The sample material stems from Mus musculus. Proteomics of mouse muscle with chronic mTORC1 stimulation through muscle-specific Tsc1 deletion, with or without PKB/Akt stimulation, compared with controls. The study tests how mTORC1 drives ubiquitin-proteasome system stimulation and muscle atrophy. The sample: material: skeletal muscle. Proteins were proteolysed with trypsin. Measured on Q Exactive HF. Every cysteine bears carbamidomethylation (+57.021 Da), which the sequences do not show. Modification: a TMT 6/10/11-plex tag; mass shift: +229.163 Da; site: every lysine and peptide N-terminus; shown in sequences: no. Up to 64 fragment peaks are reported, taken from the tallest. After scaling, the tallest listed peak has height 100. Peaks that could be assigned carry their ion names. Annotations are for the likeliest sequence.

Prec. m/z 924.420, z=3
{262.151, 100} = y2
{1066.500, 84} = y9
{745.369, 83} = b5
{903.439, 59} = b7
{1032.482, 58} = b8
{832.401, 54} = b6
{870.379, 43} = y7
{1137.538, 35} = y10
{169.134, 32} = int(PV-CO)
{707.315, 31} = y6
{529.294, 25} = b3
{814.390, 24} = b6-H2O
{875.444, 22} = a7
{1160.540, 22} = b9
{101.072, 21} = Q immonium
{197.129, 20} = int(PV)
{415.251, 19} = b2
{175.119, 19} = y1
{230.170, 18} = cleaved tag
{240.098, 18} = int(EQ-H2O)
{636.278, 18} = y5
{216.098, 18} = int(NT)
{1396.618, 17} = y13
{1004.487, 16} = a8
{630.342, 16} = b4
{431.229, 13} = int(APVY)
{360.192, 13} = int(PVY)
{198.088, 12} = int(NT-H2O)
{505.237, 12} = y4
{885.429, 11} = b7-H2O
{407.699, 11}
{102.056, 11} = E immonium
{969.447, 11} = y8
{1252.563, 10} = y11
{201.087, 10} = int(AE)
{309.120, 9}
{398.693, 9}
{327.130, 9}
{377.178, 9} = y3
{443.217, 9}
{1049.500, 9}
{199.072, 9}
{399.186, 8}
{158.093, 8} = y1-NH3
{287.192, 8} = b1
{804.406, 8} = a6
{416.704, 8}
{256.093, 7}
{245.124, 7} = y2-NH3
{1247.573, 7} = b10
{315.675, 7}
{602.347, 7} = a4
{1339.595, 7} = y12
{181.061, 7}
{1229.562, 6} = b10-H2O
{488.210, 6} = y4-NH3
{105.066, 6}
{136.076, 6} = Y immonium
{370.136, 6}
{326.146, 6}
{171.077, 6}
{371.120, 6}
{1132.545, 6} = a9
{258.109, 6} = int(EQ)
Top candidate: GQNTDSAEQSQGSDAPVYAMQDSR
Confidence: 0.99
Modified residues: only the fixed ones
Molecular formula: C108[13C]4H176N33[15N]O46S
Calculated monoisotopic mass: 2770.2303 Da
Matched intensity: 89%
Bond coverage: 23 of 23
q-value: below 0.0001
Protein match: Xin actin-binding repeat-containing protein 1 (Xirp1, O70373)
Organism: Mus musculus
Neutral mass: 2770.238 Da